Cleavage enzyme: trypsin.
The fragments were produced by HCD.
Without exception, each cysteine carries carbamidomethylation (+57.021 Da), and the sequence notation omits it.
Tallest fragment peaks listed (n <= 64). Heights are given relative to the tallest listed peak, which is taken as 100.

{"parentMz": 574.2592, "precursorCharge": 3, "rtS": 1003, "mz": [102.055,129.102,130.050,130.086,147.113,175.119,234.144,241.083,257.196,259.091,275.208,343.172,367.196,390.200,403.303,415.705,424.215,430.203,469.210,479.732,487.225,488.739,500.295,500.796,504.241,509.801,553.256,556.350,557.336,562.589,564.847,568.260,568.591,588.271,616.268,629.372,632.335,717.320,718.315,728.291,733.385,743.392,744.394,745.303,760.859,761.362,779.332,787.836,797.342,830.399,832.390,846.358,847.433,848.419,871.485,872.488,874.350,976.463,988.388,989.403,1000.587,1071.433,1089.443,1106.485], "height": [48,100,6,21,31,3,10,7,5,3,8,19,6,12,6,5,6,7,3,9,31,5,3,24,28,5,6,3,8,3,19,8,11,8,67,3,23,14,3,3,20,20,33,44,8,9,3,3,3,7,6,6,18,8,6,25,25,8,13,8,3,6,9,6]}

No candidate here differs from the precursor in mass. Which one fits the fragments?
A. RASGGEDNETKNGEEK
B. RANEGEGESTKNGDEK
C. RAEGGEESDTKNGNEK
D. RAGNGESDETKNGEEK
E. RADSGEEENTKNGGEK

RADSGEEENTKNGGEK, option E. For the b and y ions, the match counts are 2 for A, 3 for B, 3 for C, 2 for D and 20 for E.

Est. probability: 99%
Annotation:
129.102  y1-H2O
616.268  b6
102.055  immonium E
745.303  b7
487.225  b5
147.113  y1
504.241  y5
874.350  b8
632.335  y6
130.086  y1-NH3
733.385  y7
343.172  b3
847.433  y8
717.320  a7
988.388  b9
390.200  y4
568.591  p-NH3^3+
1089.443  b10
479.732  y9-H2O^2+
588.271  a6
568.260  p-H2O^3+
976.463  y9
241.083  int(EE-H2O)
830.399  y8-NH3
430.203  b4
846.358  a8
367.196  y7^2+
1071.433  b10-H2O
553.256  y10^2+
424.215  y8^2+
488.739  y9^2+
415.705  y8-NH3^2+
469.210  b5-H2O
259.091  int(EE)
779.332  b15-NH3^2+
728.291  b7-NH3
787.836  b15^2+